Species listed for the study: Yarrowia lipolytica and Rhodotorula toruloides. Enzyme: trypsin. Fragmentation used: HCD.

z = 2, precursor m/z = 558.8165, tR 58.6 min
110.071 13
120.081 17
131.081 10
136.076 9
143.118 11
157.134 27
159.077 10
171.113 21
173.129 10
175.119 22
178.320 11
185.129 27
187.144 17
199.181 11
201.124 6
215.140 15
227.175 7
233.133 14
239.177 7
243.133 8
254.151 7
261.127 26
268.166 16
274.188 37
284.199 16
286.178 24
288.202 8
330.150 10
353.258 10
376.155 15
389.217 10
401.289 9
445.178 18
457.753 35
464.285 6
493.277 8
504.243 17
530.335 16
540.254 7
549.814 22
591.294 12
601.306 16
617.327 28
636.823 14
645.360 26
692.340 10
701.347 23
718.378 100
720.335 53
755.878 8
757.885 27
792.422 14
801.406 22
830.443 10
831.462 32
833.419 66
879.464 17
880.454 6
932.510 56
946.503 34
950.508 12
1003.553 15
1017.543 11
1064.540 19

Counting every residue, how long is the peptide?
Length: 10 residues.

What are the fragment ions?
157.134 a2+, 175.119 y1+, 185.129 b2+, 187.144 internal-TL-CO, 215.140 internal-TL, 268.166 b3-H2O+, 274.188 y2+, 286.178 b3+, 389.217 y3+, 457.753 y8-H2O++, 493.277 y9-H2O++, 504.243 y4+, 549.814 parent-H2O++, 617.327 y5+, 701.347 y6-NH3+, 718.378 y6+, 831.462 y7+, 932.510 y8+, 1003.553 y9+

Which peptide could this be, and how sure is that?
LATLTLDDVR
Est. probability: 0.99

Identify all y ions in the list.
y1, y2, y3, y4, y5, y6, y7, y8 and y9.